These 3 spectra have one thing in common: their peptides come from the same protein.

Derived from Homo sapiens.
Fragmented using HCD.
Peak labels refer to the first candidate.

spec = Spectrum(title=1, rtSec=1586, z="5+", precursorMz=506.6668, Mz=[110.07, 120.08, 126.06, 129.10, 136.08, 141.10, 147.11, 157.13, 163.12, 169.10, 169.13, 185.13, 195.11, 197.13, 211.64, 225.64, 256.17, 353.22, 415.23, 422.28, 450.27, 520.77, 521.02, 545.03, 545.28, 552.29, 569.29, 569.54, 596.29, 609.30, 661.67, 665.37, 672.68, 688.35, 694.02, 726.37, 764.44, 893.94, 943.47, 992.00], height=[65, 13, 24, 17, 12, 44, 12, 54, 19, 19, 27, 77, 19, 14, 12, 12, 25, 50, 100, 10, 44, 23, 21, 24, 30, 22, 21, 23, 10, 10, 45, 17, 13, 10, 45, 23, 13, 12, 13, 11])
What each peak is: 147.11: y1 +K | 415.23: y4 +PGN | 552.29: y5 +H | 665.37: y6 +L | 764.44: y7 +V | 893.94: y16²⁺ | 596.29: y16³⁺ | 943.47: y17²⁺ +V | 992.00: y18²⁺ +P | 661.67: y18³⁺ | 694.02: y19³⁺ +P | 726.37: y20³⁺ +P | 185.13: b2 +LA | 256.17: b3 +A | 353.22: b4 +P | 450.27: b5 +P | 129.10: y1-H2O | 157.13: a2 | 422.28: a5 | 141.10: internal AP-CO | 169.10: internal AP | 169.13: internal PV-CO | 195.11: internal PP | 197.13: internal PV | 110.07: H immonium
Best match: LAAPPPPVLM[Oxidation]HHGESSQVLHPGNK [99%]

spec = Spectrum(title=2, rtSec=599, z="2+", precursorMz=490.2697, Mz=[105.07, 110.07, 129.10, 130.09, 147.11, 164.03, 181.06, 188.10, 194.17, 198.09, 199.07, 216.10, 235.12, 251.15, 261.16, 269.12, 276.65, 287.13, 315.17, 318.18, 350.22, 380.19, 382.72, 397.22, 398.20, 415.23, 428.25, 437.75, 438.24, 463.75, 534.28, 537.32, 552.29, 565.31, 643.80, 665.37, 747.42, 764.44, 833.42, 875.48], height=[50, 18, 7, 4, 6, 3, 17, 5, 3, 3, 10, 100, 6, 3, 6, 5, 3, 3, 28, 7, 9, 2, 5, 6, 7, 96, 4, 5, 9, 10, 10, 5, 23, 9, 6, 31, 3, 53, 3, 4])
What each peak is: 147.11: y1 +K | 261.16: y2 +N | 318.18: y3 +G | 415.23: y4 +P | 552.29: y5 +H | 276.65: y5²⁺ | 665.37: y6 +L | 764.44: y7 +V | 382.72: y7²⁺ | 216.10: b2 +SQ | 315.17: b3 +V | 428.25: b4 +L | 565.31: b5 +H | 833.42: b8 +PGN | 129.10: y1-H2O | 130.09: y1-NH3 | 397.22: y4-H2O | 398.20: y4-NH3 | 747.42: y7-NH3 | 875.48: y8-NH3 | 438.24: y8-NH3²⁺ | 198.09: b2-H2O | 199.07: b2-NH3 | 188.10: a2 | 537.32: a5 | 235.12: internal HP | 251.15: internal LH | 269.12: internal PGN | 350.22: internal VLH | 110.07: H immonium
Best match: SQVLHPGNK [99%]

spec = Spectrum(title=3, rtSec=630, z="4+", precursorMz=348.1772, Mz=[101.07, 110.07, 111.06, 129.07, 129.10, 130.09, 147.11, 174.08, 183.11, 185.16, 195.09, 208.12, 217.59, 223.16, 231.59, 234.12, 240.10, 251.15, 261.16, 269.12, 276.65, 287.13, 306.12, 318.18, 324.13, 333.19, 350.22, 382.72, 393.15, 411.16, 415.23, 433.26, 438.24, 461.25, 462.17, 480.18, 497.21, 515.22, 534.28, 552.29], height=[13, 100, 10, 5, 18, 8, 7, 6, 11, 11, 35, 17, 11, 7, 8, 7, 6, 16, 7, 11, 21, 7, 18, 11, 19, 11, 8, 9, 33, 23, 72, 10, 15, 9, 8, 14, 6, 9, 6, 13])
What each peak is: 147.11: y1 +K | 261.16: y2 +N | 318.18: y3 +G | 415.23: y4 +P | 208.12: y4²⁺ | 552.29: y5 +H | 276.65: y5²⁺ | 333.19: y6²⁺ +L | 382.72: y7²⁺ +V | 195.09: b2 +HG | 324.13: b3 +E | 411.16: b4 +S | 129.10: y1-H2O | 130.09: y1-NH3 | 438.24: y8-NH3²⁺ | 306.12: b3-H2O | 393.15: b4-H2O | 480.18: b5-H2O | 223.16: internal LH-CO | 251.15: internal LH | 269.12: internal PGN | 350.22: internal VLH | 101.07: Q immonium | 110.07: H immonium
Best match: HGESSQVLHPGNK [99%]

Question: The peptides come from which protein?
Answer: Alpha-1B-glycoprotein (A1BG, P04217).

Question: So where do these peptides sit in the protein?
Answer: LAAPPPPVLMHHGESSQVLHPGNK (204-227), HGESSQVLHPGNK (215-227), SQVLHPGNK (219-227).

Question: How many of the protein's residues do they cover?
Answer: Coverage 5% (24/495 residues).